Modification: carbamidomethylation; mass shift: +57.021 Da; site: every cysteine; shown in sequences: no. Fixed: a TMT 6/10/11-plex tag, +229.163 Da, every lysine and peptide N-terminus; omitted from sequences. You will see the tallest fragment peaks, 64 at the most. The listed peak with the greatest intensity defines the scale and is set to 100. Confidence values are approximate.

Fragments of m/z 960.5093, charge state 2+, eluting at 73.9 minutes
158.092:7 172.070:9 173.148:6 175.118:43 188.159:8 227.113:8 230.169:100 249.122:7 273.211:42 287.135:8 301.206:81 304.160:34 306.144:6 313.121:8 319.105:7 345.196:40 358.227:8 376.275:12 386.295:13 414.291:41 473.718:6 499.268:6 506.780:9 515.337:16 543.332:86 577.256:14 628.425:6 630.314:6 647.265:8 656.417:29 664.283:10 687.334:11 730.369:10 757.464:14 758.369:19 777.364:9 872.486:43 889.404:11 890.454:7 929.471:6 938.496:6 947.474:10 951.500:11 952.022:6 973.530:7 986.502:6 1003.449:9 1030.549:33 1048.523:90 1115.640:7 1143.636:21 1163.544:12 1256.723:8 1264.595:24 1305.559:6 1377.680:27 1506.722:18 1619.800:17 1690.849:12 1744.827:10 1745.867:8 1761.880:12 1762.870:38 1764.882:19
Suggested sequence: ALELTDTGLLSGSEER
Certainty: confident
Alternative assignments: none
Calculated mass: 1919.0050 Da
Intensity explained: 74%
Backbone bonds with an ion: 13 of 15
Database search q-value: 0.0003
Measured neutral mass: 1919.004 Da
Assignments: 175.118: y1; 304.160: y2; 577.256: y5; 664.283: y6; 777.364: y7; 890.454: y8; 947.474: y9; 1048.523: y10; 1163.544: y11; 1264.595: y12; 1377.680: y13; 1506.722: y14; 1619.800: y15; 301.206: b1; 414.291: b2; 543.332: b3; 656.417: b4; 757.464: b5; 872.486: b6; 973.530: b7; 1030.549: b8; 1143.636: b9; 1256.723: b10; 1745.867: b15; 158.092: y1-NH3; 287.135: y2-NH3; 647.265: y6-NH3; 929.471: y9-H2O; 273.211: a1; 386.295: a2; 515.337: a3; 628.425: a4; 1115.640: a9; 951.500: p-H2O^2+; 230.169: whole tag

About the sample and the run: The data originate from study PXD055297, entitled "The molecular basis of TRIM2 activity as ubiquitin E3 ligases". Species in the dataset: Homo sapiens and Mus musculus. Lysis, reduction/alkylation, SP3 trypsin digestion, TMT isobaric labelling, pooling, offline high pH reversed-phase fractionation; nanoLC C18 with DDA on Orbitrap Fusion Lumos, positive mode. Sample details: method: TMT isobaric labelling, high pH reversed-phase fractionation, nanoLC-MS/MS DDA; fraction: fraction 10. Proteins were cut into peptides with trypsin. These are HCD spectra.